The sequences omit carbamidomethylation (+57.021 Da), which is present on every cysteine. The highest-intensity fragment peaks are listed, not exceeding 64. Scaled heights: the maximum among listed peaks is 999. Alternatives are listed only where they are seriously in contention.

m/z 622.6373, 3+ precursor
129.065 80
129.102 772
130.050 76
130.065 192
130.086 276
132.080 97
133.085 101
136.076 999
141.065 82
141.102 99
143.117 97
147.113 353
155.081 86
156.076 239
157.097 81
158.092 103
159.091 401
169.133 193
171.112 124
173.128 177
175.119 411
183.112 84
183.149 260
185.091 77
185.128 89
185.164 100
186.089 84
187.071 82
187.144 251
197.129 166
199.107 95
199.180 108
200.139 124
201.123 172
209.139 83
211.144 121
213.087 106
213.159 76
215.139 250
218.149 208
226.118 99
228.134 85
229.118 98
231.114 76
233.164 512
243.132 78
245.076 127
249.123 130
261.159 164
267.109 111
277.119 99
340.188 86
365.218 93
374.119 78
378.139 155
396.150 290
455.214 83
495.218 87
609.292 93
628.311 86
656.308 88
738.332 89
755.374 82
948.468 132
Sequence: FIEEHVYPLEDEFAK (confident, 99%)
Modifications: none
Elemental formula: C88H124N18O27
Intensity explained: 48%
Cleavages seen: 9 of 14
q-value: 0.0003
Order not shown by the fragments: F1-I2, E3-H5, P8-L9, D11-E12
Fragment ions:
147.113  y1 +K
218.149  y2 +A
365.218  y3 +F
183.112  y3++
609.292  y5 +DE
738.332  y6 +E
948.468  y8 +PL
261.159  b2 +FI
656.308  b5 +EEH
755.374  b6 +V
129.102  y1-H2O
130.086  y1-NH3
200.139  y2-H2O
201.123  y2-NH3
233.164  a2
628.311  a5
340.188  internal PLE
374.119  internal EDE
378.139  internal EEH-H2O
396.150  internal EEH
455.214  internal PLED
495.218  internal EEHV
136.076  immonium Y

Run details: The protease here was trypsin. Fragmentation | HCD.